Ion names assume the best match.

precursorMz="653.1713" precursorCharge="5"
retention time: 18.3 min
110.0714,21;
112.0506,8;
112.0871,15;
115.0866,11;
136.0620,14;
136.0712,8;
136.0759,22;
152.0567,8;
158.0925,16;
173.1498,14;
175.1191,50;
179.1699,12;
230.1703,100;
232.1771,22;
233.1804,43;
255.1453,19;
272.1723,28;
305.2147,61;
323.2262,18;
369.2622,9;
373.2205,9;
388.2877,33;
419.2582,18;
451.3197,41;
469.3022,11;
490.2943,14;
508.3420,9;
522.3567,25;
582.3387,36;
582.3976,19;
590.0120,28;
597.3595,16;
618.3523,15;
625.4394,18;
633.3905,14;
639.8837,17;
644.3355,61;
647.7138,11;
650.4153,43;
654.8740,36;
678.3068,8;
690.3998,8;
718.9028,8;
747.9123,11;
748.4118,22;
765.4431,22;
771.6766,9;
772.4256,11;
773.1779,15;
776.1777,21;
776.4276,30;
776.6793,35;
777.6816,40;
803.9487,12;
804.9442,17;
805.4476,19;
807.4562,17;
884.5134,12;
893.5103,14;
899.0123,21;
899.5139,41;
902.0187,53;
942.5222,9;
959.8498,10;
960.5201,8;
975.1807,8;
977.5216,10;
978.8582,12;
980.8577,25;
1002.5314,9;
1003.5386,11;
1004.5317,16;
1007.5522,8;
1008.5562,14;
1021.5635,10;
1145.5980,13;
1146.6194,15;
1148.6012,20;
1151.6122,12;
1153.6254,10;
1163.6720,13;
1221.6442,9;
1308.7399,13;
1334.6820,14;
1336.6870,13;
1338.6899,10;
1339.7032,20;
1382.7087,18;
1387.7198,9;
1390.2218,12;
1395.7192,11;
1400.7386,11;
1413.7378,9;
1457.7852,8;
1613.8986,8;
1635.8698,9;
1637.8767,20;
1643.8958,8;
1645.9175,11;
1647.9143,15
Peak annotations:
175.12 → y1 +R
272.17 → y2 +P
373.22 → y3 +T
644.34 → y6 +PSS
1163.67 → y8 +SK[+304.2071]
582.34 → y8++
884.51 → y11++ +GK[+304.2071]D
590.01 → y11+++
419.26 → b1 +[+304.2071]-N
490.29 → b2 +A
618.35 → b3 +Q
690.40 → b7++
747.91 → b8++ +N[+0.9840]
776.43 → b9++ +G
158.09 → y1-NH3
255.15 → y2-NH3
112.09 → imm. R-NH3
305.21 → cleaved tag
First choice: [+304.2071]-NAQK[+304.2071]SNQN[+0.9840]GK[+304.2071]DSK[+304.2071]PSSTPR, probability 0.90
Mods: a TMTpro tag on the N-terminus, a TMTpro tag on K4, deamidation on N8, a TMTpro tag on K10 and a TMTpro tag on K13 | Chemical formula: C113[13C]28H237N33[15N]8O45 | Cleavages seen: 11 of 18 | Organism: Homo sapiens | Observed mass: 3260.820 Da | Order not fixed by the main ion series: K4-Q7, K10-D11, S12-K13, P14-S16

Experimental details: In terms of species, the sample is from Homo sapiens. Recorded for this sample: strain: LNCaP; material: nuclear lysate. Peptides were produced with trypsin as the protease. Instrument = Orbitrap Exploris 480; fragmentation = HCD.